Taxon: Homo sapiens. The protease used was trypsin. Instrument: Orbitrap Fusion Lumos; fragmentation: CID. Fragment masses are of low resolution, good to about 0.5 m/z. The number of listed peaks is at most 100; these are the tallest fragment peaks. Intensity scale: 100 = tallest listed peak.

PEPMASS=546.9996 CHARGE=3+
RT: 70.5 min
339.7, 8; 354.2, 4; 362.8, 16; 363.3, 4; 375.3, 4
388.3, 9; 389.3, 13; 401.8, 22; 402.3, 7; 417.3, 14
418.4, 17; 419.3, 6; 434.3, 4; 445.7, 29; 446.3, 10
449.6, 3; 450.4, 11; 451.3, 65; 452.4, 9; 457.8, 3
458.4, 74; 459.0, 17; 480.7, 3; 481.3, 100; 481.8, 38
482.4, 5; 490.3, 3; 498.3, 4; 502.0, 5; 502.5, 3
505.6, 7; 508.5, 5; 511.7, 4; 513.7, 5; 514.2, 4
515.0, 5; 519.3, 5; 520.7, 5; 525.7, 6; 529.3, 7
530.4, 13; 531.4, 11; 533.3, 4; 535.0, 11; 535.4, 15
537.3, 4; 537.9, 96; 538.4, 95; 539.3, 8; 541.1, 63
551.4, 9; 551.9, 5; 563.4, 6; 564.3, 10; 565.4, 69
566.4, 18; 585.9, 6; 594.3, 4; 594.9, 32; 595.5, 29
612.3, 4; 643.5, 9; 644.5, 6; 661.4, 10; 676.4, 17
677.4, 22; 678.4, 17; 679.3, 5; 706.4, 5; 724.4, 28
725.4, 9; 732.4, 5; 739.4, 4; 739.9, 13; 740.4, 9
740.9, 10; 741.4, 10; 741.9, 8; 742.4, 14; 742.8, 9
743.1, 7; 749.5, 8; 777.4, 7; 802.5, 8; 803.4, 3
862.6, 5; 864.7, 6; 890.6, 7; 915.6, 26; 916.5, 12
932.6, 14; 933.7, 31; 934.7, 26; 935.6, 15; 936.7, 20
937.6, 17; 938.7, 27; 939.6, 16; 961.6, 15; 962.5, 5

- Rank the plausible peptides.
  - [TMTpro]-LC[Carbamidomethyl]QALAINK[TMTpro] 0.99

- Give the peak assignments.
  [(481.3, "b6^2"), (537.9, "b7^2"), (565.4, "y2"), (451.3, "y1"), (541.1, "precursor-18^3"), (594.9, "b8^2"), (933.7, "y6"), (445.7, "b5^2"), (566.4, "y2 M+1"), (418.4, "b1"), (961.6, "b6"), (389.3, "b4^2"), (661.4, "y3-17"), (452.4, "y1 M+1"), (749.5, "y4"), (890.6, "b5"), (777.4, "b4"), (419.3, "b1 M+1"), (962.5, "b6 M+1"), (862.6, "y5"), (706.4, "b3"), (434.3, "y1-17"), (375.3, "y4^2")]

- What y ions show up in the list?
  y1, y2, y4, y5 and y6.

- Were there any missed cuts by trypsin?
  Missed cleavages: none.

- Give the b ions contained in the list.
  b1, b3, b4, b5, b6, b7 and b8.

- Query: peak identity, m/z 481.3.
  What appears at m/z 481.3 is b6^2, namely the first 6 residues (LCQALA), charge 2+.